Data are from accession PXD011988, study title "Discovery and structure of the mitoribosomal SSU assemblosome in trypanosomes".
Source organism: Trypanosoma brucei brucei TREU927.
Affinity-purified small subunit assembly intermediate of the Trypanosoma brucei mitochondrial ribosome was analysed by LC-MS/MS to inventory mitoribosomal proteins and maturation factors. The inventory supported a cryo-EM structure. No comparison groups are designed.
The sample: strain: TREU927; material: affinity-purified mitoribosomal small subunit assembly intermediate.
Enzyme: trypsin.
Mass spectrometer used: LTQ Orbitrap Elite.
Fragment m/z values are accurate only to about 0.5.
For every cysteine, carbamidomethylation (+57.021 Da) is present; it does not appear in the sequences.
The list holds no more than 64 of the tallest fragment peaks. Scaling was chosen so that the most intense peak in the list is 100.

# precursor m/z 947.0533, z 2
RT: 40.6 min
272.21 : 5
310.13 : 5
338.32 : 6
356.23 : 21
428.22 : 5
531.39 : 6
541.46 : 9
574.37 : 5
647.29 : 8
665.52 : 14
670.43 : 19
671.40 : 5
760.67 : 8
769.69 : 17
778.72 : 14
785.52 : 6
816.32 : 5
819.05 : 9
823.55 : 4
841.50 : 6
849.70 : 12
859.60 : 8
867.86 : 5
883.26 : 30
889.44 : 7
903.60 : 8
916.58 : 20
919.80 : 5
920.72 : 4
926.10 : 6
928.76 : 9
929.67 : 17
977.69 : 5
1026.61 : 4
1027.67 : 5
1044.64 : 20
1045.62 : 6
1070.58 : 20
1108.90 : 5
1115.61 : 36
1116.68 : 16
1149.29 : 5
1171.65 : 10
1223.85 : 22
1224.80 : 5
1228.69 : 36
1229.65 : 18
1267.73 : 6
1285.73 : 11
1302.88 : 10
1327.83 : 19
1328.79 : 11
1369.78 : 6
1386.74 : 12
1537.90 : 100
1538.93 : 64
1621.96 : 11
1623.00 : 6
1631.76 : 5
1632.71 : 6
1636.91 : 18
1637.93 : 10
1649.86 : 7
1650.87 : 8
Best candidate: KKVPLVLAQMDELGVPR
Match probability: 0.99
PTMs: none
Precursor error: +0.2 ppm
Matched intensity: 74%
Bonds covered: 13 of 16
Protein: Pentacotripeptide-repeat region of PRORP domain-containing protein (Tb03.5L5.360, Q580V1)
Measured neutral mass: 1892.092 Da
Identified fragments: 1537.90 is y(14) | 1538.93 is y(14) 13C | 1115.61 is y(10) | 1228.69 is y(11) | 883.26 is y(16)²⁺ | 1223.85 is b(11) | 356.23 is b(3) | 1044.64 is y(9) | 916.58 is y(8) | 670.43 is y(6) | 1327.83 is y(12) | 1636.91 is y(15) | 1229.65 is y(11) 13C | 769.69 is y(14)²⁺ | 1116.68 is y(10) 13C | 665.52 is b(6) | 778.72 is b(7) | 849.70 is b(8) | 1328.79 is y(12) 13C | 1621.96 is b(15) | 1637.93 is y(15) 13C | 541.46 is y(5) | 819.05 is y(15)²⁺ | 760.67 is b(7)-H2O | 785.52 is y(7) | 1623.00 is b(15) 13C | 1045.62 is y(9) 13C | 338.32 is b(3)-H2O | 1224.80 is b(11) 13C | 428.22 is y(4) | 1027.67 is y(9)-NH3 | 1108.90 is b(10) | 671.40 is y(6) 13C | 977.69 is b(9) | 272.21 is y(2) | 1026.61 is y(9)-H2O